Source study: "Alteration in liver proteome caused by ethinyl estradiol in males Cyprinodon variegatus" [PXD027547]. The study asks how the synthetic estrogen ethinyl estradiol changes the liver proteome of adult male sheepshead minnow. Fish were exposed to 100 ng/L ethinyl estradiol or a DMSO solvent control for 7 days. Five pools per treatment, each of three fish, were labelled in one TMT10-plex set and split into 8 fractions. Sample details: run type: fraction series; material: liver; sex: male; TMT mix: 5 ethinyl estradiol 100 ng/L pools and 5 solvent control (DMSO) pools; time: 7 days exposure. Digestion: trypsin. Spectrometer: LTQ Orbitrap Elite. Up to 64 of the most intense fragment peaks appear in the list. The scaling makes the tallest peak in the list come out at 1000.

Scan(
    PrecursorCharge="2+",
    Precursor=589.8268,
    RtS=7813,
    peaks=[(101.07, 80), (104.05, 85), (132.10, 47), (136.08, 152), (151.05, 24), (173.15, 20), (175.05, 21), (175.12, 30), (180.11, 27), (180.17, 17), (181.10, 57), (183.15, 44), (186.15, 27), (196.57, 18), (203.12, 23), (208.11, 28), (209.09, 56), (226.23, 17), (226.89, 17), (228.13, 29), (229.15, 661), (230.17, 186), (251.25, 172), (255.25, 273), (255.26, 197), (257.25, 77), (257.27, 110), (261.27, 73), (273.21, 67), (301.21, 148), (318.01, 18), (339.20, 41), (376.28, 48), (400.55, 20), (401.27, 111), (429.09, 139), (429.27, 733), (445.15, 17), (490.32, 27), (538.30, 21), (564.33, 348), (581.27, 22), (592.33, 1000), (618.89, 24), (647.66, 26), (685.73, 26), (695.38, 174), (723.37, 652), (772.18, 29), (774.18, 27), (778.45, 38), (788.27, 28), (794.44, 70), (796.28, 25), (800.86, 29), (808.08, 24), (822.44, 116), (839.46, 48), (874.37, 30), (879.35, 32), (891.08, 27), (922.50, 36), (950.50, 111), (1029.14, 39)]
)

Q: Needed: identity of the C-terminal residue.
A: Leucine or isoleucine, written L/I.

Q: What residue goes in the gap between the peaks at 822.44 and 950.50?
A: That is a gap of 128.06, so it matches glutamine (Q) (residue mass 128.06).

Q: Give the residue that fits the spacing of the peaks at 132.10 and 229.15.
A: The two peaks differ by 97.05; this matches proline (P), residue mass 97.05.

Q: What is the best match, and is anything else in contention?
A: [TMT6plex]-AQYMVQPL
Probability: 0.99

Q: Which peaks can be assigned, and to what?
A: 132.10 [y(1)], 229.15 [y(2)], 301.21 [b(1)], 429.27 [b(2)], 592.33 [b(3)], 723.37 [b(4)], 822.44 [b(5)], 950.50 [b(6)], 339.20 [y(3)-18], 273.21 [a(1)], 401.27 [a(2)], 564.33 [a(3)], 695.38 [a(4)], 922.50 [a(6)], 228.13 [int. VQ], 101.07 [Q immonium], 104.05 [M immonium], 136.08 [Y immonium], 230.17 [tag ion]

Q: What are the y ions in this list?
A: y1 and y2.

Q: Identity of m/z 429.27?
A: The peak at m/z 429.27 is assigned to b(2), which represents the first 2 residues (AQ), charge 1+.

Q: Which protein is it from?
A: Betaine--homocysteine S-methyltransferase 1-like (A0A3Q2CUE2), residues 235 to 242 (other genes whose proteins hold it: 3).